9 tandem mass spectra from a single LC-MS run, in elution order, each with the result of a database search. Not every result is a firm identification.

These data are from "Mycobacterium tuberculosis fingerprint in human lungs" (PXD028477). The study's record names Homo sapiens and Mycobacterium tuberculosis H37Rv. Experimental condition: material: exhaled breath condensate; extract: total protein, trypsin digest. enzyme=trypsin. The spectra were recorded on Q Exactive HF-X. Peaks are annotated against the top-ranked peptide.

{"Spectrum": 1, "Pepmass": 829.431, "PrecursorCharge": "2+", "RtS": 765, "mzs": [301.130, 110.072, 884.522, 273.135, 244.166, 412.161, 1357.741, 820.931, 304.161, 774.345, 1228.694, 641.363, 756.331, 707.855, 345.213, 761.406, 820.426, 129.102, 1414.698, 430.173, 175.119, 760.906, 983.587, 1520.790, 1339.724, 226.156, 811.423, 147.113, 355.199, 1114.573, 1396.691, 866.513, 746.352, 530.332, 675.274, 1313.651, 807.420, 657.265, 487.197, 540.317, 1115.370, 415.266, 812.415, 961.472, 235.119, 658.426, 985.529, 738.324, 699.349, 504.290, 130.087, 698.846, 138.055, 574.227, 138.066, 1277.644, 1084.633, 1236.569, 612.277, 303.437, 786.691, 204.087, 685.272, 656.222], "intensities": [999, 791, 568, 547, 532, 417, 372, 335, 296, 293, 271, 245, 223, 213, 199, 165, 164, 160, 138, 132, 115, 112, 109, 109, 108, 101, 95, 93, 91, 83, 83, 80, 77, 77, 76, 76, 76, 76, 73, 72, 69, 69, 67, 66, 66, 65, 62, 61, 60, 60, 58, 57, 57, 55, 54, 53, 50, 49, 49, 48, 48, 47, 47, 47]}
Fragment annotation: [(110.07, "Imm-H"), (129.10, "y1-H2O+"), (130.09, "y1-NH3+"), (147.11, "y1+"), (226.16, "y2-H2O+"), (244.17, "y2+"), (273.14, "a2+"), (301.13, "b2+"), (345.21, "y3+"), (355.20, "internal PEK"), (412.16, "b3-H2O+"), (415.27, "internal KK[Carbamidomethyl]T"), (430.17, "b3+"), (487.20, "b4+"), (530.33, "y4+"), (540.32, "internal PEKK[Carbamidomethyl]"), (574.23, "b5+"), (641.36, "internal PEKK[Carbamidomethyl]T"), (657.27, "b6-H2O+"), (658.43, "y5+"), (675.27, "b6+"), (698.85, "b12-H2O++"), (699.35, "b12-H2O++ iso1"), (707.86, "b12++"), (746.35, "a7+"), (756.33, "b7-H2O+"), (760.91, "y13++"), (761.41, "y13++ iso1"), (774.35, "b7+"), (820.43, "prec-H2O++"), (866.51, "y7-H2O+"), (884.52, "y7+"), (983.59, "y8+"), (1084.63, "y9+"), (1228.69, "y11+"), (1313.65, "b11+"), (1339.72, "y12-H2O+"), (1357.74, "y12+"), (1396.69, "b12-H2O+"), (1414.70, "b12+"), (1520.79, "y13+")]
Putative IDs:
#1 HYEGSTVPEKK[Carbamidomethyl]TPK	70%

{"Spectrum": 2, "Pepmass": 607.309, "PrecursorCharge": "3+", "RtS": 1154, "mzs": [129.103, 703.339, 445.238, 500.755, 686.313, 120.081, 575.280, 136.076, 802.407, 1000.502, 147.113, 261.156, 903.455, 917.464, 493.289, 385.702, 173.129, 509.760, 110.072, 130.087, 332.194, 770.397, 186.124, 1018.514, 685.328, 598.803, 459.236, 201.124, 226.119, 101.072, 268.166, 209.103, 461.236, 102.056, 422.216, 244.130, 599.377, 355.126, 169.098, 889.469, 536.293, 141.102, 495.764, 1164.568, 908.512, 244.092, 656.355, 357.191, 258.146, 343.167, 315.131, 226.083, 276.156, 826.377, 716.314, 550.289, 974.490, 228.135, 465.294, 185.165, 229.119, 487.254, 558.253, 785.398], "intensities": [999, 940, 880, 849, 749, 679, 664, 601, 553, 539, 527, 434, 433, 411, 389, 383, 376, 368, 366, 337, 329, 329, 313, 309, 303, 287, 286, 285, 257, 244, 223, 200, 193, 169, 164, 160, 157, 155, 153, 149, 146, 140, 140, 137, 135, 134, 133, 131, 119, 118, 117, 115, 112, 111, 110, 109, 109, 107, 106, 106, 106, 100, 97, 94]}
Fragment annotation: [(101.07, "Imm-Q"), (102.06, "Imm-E"), (110.07, "Imm-H"), (120.08, "Imm-F"), (129.10, "a1+"), (130.09, "y1-NH3+"), (136.08, "Imm-Y"), (147.11, "y1+"), (173.13, "internal TV-CO"), (201.12, "internal TV"), (209.10, "internal AH"), (226.08, "internal NE-H2O"), (228.14, "internal VQ"), (244.09, "internal NE"), (244.13, "y2-NH3+"), (261.16, "y2+"), (268.17, "b2-NH3+"), (315.13, "internal NEA"), (332.19, "y3+"), (343.17, "y6-H2O++"), (357.19, "b6++"), (385.70, "b7++"), (459.24, "b8++"), (461.24, "y4+"), (465.29, "a4+"), (493.29, "b4+"), (500.76, "b9-H2O++"), (509.76, "b9++"), (550.29, "b10-H2O++"), (558.25, "y5-NH3+"), (575.28, "y5+"), (656.36, "b5+"), (685.33, "y6-H2O+"), (686.31, "y6-NH3+"), (703.34, "y6+"), (770.40, "b7+"), (802.41, "y7+"), (889.47, "a8+"), (903.46, "y8+"), (917.46, "b8+"), (1000.50, "b9-H2O+"), (1018.51, "b9+"), (1164.57, "y11+")]
Putative IDs:
#1 [Carbamidomethyl]-VKAHYGGFTVQNEANK	40%
#2 VK[Carbamidomethyl]AHYGGFTVQNEANK	30%

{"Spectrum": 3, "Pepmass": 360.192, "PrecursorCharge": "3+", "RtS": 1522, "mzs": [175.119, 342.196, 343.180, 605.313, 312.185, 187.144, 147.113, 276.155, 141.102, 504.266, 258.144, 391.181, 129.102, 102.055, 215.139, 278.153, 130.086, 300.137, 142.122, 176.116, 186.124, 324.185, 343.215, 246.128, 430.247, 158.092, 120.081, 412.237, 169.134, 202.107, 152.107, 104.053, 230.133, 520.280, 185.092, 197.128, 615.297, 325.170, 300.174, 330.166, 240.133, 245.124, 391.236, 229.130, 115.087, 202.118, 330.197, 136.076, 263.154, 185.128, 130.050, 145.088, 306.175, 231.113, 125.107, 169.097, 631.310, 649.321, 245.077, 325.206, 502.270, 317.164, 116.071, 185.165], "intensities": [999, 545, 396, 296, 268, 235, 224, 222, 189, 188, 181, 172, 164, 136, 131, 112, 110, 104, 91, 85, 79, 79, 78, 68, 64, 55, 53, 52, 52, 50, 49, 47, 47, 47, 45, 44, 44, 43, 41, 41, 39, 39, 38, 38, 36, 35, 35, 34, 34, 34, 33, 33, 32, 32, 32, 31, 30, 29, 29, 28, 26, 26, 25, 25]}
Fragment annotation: [(102.06, "Imm-E"), (104.05, "Imm-M"), (129.10, "y1-H2O+"), (130.09, "y1-NH3+"), (147.11, "y1+"), (278.15, "y2+"), (300.14, "b2-NH3+"), (317.16, "b2+"), (391.24, "y3+"), (412.24, "b3-H2O+"), (430.25, "b3+"), (502.27, "y4-H2O+"), (520.28, "y4+"), (631.31, "y5-H2O+"), (649.32, "y5+")]
Putative IDs:
#1 K[Carbamidomethyl]MLEEIMK	35%

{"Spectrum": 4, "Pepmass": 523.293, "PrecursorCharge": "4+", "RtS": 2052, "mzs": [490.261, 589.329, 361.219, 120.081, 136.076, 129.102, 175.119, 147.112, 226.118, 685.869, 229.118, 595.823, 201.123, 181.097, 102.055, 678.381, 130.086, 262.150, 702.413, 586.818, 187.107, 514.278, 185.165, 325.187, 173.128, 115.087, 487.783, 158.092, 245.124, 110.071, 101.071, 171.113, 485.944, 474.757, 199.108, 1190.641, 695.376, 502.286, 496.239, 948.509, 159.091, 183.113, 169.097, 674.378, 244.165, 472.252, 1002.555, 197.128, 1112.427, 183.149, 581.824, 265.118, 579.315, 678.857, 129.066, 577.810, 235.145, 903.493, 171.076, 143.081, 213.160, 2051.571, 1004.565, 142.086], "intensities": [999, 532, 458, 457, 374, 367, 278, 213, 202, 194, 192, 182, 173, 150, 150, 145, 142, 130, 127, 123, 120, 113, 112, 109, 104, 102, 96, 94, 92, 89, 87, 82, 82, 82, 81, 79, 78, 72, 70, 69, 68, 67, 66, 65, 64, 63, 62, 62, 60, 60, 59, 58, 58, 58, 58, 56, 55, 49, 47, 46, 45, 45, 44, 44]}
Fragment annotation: [(101.07, "Imm-Q"), (102.06, "Imm-E"), (136.08, "Imm-Y"), (158.09, "y1-NH3+"), (169.10, "internal VS-H2O"), (171.11, "internal TP-CO"), (175.12, "y1+"), (181.10, "internal TP-H2O"), (185.17, "internal LV-CO"), (187.11, "internal VS"), (197.13, "internal VP"), (199.11, "internal TP"), (201.12, "internal VE-CO"), (213.16, "internal LV"), (226.12, "internal PQ"), (229.12, "internal VE"), (245.12, "y2-NH3+"), (262.15, "y2+"), (265.12, "b2+"), (325.19, "internal VPQ"), (361.22, "y3+"), (472.25, "y4-H2O+"), (490.26, "y4+"), (579.32, "b4+"), (586.82, "b10-H2O++"), (589.33, "y5+"), (595.82, "b10++"), (678.38, "b5+"), (685.87, "b12-H2O++"), (702.41, "y6+"), (903.49, "b7+"), (1002.56, "b8+"), (1190.64, "b10+")]
Putative IDs:
#1 YTKK[Carboxymethyl]VPQVSTPTLVEVSR	35%
#2 YTK[Carboxymethyl]KVPQVSTPTLVEVSR	35%

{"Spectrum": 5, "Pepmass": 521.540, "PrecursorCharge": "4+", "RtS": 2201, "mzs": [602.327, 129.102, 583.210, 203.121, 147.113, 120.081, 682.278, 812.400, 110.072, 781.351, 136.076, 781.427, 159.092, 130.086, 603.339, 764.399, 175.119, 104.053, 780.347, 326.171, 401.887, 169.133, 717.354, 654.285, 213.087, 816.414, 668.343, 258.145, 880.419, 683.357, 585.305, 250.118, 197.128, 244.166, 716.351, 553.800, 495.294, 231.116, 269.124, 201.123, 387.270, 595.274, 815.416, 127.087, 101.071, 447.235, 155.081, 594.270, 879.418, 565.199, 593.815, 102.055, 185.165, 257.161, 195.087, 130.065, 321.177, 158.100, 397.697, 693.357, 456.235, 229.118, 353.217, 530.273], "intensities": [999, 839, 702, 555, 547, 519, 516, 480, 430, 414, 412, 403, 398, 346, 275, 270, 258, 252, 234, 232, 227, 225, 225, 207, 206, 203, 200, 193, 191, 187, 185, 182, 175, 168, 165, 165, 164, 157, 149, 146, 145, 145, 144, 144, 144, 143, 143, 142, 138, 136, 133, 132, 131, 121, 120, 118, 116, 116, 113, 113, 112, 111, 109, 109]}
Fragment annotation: [(101.07, "Imm-Q"), (104.05, "Imm-M"), (120.08, "Imm-F"), (129.10, "y1-H2O+"), (130.09, "y1-NH3+"), (147.11, "y1+"), (257.16, "y2-H2O+"), (258.15, "y2-NH3+"), (269.12, "internal PGN"), (326.17, "internal PDL"), (401.89, "y10+++"), (447.24, "internal NFK[Carbamidomethyl]"), (553.80, "y9++"), (593.82, "y10-NH3++"), (602.33, "y10++"), (668.34, "b6+"), (764.40, "b7-NH3+"), (781.43, "b7+")]
Putative IDs:
#1 MKPVPDLVPGNFK[Carbamidomethyl]SQLQK	35%

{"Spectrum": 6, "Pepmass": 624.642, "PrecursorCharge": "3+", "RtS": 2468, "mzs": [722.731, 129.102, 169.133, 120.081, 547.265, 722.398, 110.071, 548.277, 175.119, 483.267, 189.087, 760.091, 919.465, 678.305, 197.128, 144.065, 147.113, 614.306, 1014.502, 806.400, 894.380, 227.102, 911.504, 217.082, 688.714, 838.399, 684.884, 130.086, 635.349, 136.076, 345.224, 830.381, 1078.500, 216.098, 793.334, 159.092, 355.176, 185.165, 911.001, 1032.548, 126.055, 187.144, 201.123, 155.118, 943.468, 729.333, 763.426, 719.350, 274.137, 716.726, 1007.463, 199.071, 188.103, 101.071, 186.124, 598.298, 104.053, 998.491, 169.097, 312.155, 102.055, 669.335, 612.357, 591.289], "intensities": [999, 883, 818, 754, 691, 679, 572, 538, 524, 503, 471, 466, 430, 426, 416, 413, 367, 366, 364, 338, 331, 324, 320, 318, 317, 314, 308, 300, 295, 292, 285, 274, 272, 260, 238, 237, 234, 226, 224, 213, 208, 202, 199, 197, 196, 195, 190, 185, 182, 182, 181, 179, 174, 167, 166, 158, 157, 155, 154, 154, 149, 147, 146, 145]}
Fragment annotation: [(101.07, "Imm-Q"), (102.06, "Imm-E"), (104.05, "Imm-M"), (159.09, "Imm-W"), (169.13, "a2+"), (175.12, "y1+"), (197.13, "b2+"), (274.14, "y4++"), (483.27, "y4-CH4SO+"), (547.27, "y4+"), (591.29, "b5-H2O+"), (598.30, "internal PEWK[Carbamidomethyl]"), (614.31, "y5-CH4SO+"), (669.34, "internal PEWK[Carbamidomethyl]A"), (678.31, "y5+"), (729.33, "y6-CH4SO+"), (793.33, "y6+"), (806.40, "y13-CH4SO++"), (830.38, "y7-CH4SO+"), (838.40, "y13++"), (894.38, "y7+"), (943.47, "y8-CH4SO+"), (1007.46, "y8+"), (1014.50, "y9-CH4SO+"), (1078.50, "y9+")]
Putative IDs:
#1 VPPEWK[Carbamidomethyl]ALTDMPQM[Oxidation]R	60%
#2 VPPEWK[Carbamidomethyl]ALTDMP[Oxidation]QMR	5%
#3 VPPE[Carbamidomethyl]WKALTDMPQM[Oxidation]R	5%

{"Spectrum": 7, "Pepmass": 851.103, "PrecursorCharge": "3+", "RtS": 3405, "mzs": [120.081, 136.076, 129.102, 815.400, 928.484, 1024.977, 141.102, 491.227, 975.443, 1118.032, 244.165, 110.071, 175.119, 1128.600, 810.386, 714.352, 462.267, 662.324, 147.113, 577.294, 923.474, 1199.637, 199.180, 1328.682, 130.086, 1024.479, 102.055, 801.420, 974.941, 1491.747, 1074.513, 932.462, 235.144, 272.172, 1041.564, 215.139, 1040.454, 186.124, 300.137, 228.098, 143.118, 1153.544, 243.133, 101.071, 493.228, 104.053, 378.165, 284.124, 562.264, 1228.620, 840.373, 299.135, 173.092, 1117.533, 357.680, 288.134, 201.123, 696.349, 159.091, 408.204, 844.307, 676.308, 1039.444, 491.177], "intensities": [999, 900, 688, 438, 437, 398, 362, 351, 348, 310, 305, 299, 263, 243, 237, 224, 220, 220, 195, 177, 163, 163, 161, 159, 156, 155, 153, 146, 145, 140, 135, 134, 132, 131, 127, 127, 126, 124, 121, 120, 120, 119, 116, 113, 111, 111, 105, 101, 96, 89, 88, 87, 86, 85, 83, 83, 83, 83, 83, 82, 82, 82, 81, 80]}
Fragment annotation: [(102.06, "Imm-E"), (104.05, "Imm-M"), (110.07, "Imm-H"), (136.08, "Imm-Y"), (175.12, "y1+"), (300.14, "b2-NH3+"), (357.68, "y6++"), (408.20, "y7++"), (462.27, "y4+"), (577.29, "y5+"), (696.35, "y6-H2O+"), (714.35, "y6+"), (801.42, "b6+"), (815.40, "y7+"), (923.47, "y16-H2O++"), (928.48, "y8+"), (932.46, "b7+"), (1041.56, "y9+"), (1128.60, "y10+"), (1199.64, "y11+"), (1328.68, "y12+"), (1491.75, "y13+")]
Putative IDs:
#1 K[Carbamidomethyl]MLEEIMKYEASILTHDSSIR	60%
#2 KM[Carbamidomethyl]LEEIMKYEASILTHDSSIR	10%
#3 [Carbamidomethyl]-KMLEEIMKYEASILTHDSSIR	10%

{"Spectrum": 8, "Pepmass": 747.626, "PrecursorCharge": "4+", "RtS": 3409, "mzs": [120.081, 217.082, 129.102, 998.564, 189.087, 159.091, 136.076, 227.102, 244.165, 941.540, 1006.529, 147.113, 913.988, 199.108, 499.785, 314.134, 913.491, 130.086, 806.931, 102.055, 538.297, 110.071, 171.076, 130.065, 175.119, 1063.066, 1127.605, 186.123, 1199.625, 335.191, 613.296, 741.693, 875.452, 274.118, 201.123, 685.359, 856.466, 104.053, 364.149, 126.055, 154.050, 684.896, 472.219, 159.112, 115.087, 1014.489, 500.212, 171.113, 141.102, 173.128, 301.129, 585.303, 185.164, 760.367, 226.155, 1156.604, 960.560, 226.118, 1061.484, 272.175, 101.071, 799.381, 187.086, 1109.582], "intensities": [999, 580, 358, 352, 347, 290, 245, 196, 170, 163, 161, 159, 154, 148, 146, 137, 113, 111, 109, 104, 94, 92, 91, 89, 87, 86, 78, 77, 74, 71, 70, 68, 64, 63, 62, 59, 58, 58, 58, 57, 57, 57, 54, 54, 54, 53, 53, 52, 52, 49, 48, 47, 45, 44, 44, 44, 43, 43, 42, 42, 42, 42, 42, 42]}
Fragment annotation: [(102.06, "Imm-E"), (120.08, "Imm-F"), (129.10, "y1-H2O+"), (130.09, "y1-NH3+"), (147.11, "y1+"), (159.09, "Imm-W"), (171.11, "internal GI"), (173.13, "internal IS-CO"), (189.09, "a2+"), (199.11, "internal PE-CO"), (201.12, "internal IS"), (217.08, "b2+"), (227.10, "internal PE"), (274.12, "internal SW"), (301.13, "internal WN"), (314.13, "internal PES"), (335.19, "y3+"), (364.15, "b3+"), (499.79, "y9++"), (500.21, "internal PESW"), (613.30, "internal PESWL"), (684.90, "y12++"), (799.38, "internal PESWLW"), (806.93, "y14++"), (856.47, "y15++"), (875.45, "y22+++"), (913.49, "y16++"), (913.99, "y16++ iso1"), (998.56, "y9+"), (1006.53, "y17++"), (1063.07, "y18++"), (1127.61, "y10+"), (1199.63, "y20++")]
Putative IDs:
#1 SEFPESWLWNVEDLKEPPK[Carbamidomethyl]NGISTK	65%

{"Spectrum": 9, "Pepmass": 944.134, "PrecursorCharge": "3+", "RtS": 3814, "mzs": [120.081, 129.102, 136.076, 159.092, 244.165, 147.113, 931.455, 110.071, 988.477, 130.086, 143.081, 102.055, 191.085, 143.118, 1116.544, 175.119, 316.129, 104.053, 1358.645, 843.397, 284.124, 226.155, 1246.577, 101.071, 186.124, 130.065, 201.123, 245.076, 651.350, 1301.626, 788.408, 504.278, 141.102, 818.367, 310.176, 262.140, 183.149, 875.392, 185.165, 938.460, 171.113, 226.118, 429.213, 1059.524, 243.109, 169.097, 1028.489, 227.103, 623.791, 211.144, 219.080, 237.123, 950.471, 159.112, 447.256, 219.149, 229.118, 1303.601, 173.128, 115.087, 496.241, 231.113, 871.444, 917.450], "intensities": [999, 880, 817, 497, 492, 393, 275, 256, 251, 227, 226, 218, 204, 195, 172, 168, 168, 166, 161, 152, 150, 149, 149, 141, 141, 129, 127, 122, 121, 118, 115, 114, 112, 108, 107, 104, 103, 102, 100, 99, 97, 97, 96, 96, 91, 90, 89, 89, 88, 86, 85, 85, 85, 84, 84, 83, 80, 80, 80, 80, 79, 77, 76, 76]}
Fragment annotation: [(101.07, "Imm-Q"), (102.06, "Imm-E"), (104.05, "Imm-M"), (110.07, "Imm-H"), (120.08, "Imm-F"), (129.10, "y1-H2O+"), (130.09, "y1-NH3+"), (147.11, "y1+"), (159.09, "Imm-W"), (186.12, "internal GK"), (191.09, "a2+"), (201.12, "internal DL-CO"), (219.08, "b2+"), (229.12, "internal DL"), (231.11, "b5++"), (243.11, "internal NQ"), (245.08, "internal ED"), (262.14, "y2+"), (316.13, "internal WE"), (429.21, "internal IWE"), (447.26, "y3+"), (504.28, "y4+"), (623.79, "b11++"), (651.35, "y5+"), (788.41, "y6+"), (818.37, "b8+"), (871.44, "y22+++"), (917.45, "y7+"), (931.46, "b9+"), (938.46, "prec-NH3+++"), (950.47, "y15++"), (1028.49, "y8-NH3+"), (1116.54, "y9+"), (1246.58, "b11+"), (1358.65, "y11+")]
Putative IDs:
#1 SMGGKEDLIWELLNQAQEHFGK[Carbamidomethyl]DK	90%
Explained intensity: 60%